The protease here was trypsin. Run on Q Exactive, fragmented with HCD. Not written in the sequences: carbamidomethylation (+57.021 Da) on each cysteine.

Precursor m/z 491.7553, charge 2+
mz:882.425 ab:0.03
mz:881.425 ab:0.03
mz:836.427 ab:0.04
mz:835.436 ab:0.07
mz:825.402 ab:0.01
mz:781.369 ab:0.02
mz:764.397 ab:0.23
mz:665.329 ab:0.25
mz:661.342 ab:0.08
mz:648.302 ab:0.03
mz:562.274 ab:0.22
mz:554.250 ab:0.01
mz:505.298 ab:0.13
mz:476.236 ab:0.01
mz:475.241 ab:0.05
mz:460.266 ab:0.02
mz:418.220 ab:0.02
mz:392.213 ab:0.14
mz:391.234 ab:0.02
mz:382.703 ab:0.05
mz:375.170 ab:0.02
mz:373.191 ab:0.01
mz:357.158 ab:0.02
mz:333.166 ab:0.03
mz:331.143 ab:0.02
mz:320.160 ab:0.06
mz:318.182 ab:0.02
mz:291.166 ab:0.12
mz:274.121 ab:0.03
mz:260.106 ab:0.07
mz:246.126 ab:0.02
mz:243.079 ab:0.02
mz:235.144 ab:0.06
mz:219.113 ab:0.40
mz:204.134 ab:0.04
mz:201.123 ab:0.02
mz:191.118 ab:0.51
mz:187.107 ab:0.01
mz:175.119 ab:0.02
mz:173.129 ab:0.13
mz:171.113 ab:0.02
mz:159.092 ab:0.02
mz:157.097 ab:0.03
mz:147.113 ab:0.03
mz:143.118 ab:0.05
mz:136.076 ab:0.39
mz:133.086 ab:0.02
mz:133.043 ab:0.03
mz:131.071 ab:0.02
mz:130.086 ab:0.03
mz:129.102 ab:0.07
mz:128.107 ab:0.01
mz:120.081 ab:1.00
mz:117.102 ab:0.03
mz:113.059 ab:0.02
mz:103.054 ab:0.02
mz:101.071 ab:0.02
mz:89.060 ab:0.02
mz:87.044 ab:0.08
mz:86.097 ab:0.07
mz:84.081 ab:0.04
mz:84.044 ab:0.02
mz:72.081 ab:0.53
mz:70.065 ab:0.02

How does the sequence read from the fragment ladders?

Converting the precursor at m/z 491.7553 (2+) to neutral mass gives 981.496 Da.

Stepping through the y ions from the C-terminus, beginning from water plus a proton (19.018):
y1 147.113: +128.095 = K
y2 204.134: +57.021 = G
y3 291.166: +87.032 = S
y4 392.213: +101.047 = T
y5 505.298: +113.085 = L/I
y6 665.329: +160.031 = C(+57.02)
y7 764.397: +99.068 = V
y8 835.436: +71.039 = A
Remaining mass between the last y ion and MH+: 147.07 = F

Starting from a proton (1.007), the b series reads from the N-terminus:
b2 219.113: +218.106 = tentatively A + F, order unknown
b3 318.182: +99.069 = V

Peptide matched to the spectrum: FAVCLTSGK, computed mass 981.495 Da. The ladders do not distinguish L from I.

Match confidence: 99%
Peaks accounted for: imm(V) 72.081 | imm(K-NH3) 84.081 | imm(L/I) 86.097 | imm(F) 120.081 | y1-H2O+ 129.102 | y1-NH3+ 130.086 | imm(C(cam)) 133.043 | AV-CO internal 143.118 | y1+ 147.113 | AV internal 171.113 | y2-NH3+ 187.107 | a2+ 191.118 | y2+ 204.134 | b2+ 219.113 | CL-CO internal 246.126 | VC internal 260.106 | CL internal 274.121 | y3+ 291.166 | b3+ 318.182 | AVC internal 331.143 | y6++ 333.166 | CLT-H2O internal 357.158 | VCL internal 373.191 | CLT internal 375.170 | y7++ 382.703 | y4+ 392.213 | y8++ 418.220 | y5+ 505.298 | y6-NH3+ 648.302 | y6+ 665.329 | y7+ 764.397 | y8+ 835.436